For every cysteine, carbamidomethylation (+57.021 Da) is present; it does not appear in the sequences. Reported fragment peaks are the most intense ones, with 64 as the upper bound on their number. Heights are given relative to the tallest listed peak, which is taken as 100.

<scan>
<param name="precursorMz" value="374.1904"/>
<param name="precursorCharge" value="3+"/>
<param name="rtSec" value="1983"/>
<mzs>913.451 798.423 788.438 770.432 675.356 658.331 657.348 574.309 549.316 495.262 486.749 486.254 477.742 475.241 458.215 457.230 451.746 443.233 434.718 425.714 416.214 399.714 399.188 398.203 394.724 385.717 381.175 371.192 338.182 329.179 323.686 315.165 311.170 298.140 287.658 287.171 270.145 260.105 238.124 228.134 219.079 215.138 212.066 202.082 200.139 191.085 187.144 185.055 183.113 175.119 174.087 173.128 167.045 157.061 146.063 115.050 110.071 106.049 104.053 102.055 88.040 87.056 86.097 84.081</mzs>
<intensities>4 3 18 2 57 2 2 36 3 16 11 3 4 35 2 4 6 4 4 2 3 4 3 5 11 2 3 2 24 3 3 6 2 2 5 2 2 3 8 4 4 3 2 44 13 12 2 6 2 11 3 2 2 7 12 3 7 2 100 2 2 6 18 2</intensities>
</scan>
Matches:
#1 MSNLTVHYR - near certain, 99%
Modifications: none | Theoretical neutral mass: 1119.5495 Da | Error: -0.1 ppm | Cleavages seen: 8 of 8
Assignments:
y1 175.119
y2 338.182
y3 475.241
y3 2+ 238.124
y4 574.309
y4 2+ 287.658
y5 675.356
y6 788.438
y6 2+ 394.724
y7 2+ 451.746
y8 2+ 495.262
b2 219.079
y3-H2O 457.230
y3-NH3 458.215
y5-H2O 657.348
y5-NH3 658.331
y5-H2O 2+ 329.179
y6-H2O 770.432
y6-H2O 2+ 385.717
y7-NH3 2+ 443.233
y8-H2O 2+ 486.254
y8-NH3 2+ 486.749
a2 191.085
int. SN-CO 174.087
int. LT-CO 187.144
int. NL-CO 200.139
int. SN 202.082
int. LT 215.138
int. NL 228.134
int. SNL 315.165
int. SNLT 416.214
imm L/I 86.097
imm N 87.056
imm M 104.053
imm H 110.071

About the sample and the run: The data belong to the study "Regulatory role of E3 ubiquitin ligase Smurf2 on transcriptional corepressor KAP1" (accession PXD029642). Sample source (organism): Homo sapiens. Digestion enzyme: trypsin. Acquisition: HCD on Q Exactive.